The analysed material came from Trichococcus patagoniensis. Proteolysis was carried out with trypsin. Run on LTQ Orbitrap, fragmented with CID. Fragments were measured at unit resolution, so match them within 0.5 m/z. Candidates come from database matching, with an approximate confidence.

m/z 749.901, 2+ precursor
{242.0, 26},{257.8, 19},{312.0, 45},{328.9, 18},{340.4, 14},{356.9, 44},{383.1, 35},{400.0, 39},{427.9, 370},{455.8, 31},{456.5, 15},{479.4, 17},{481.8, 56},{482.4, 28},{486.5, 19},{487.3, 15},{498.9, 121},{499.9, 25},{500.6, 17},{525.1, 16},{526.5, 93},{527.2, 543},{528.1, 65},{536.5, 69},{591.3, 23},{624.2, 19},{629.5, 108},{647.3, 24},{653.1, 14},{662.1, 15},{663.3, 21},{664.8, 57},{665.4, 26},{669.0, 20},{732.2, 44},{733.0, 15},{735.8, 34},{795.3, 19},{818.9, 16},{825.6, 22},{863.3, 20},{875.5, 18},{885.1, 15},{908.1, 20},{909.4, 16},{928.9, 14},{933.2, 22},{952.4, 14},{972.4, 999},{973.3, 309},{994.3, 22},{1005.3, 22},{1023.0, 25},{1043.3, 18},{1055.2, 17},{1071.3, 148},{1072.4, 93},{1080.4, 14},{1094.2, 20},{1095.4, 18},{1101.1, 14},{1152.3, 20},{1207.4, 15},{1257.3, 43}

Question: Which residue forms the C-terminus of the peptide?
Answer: Arginine (R)

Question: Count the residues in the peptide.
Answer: 14 residues long.

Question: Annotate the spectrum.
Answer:
b3 242.0
a4 400.0
b4 427.9
a5 498.9
b5 527.2
b5 M+1 528.1
y5 591.3
y11^2+ 629.5
y12^2+ 664.8
y9 972.4
y9 M+1 973.3
b10-H2O 1005.3
y10 1071.3
y10 M+1 1072.4
y11 1257.3

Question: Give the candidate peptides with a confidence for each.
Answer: VAAWVPQGVDAVMR
How sure: almost certain

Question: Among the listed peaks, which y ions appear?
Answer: y5, y9, y10, y11 and y12.

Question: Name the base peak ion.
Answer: The peak at m/z 972.4 is assigned to y9, which represents the last 9 residues (PQGVDAVMR), charge 1+.